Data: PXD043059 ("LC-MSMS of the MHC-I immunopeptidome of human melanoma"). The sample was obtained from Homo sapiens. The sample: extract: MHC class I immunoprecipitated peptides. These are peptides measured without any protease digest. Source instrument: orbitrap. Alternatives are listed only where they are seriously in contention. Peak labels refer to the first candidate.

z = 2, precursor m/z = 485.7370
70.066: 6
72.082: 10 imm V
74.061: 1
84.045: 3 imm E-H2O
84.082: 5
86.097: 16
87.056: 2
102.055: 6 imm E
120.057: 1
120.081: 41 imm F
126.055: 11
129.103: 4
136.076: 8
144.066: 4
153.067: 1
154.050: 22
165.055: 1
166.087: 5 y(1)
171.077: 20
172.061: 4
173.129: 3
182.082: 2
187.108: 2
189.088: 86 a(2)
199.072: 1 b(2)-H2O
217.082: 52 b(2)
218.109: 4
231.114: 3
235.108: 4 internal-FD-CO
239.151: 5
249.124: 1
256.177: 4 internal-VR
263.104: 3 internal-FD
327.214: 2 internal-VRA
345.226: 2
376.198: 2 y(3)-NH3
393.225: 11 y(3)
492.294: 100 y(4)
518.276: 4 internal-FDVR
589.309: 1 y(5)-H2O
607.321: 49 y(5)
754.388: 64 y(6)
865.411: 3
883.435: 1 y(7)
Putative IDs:
#1 SEFDVRAF	99%
Modified residues: none
Monoisotopic mass: 969.4556 Da
Precursor error: +4.0 ppm
Matched intensity: 77%
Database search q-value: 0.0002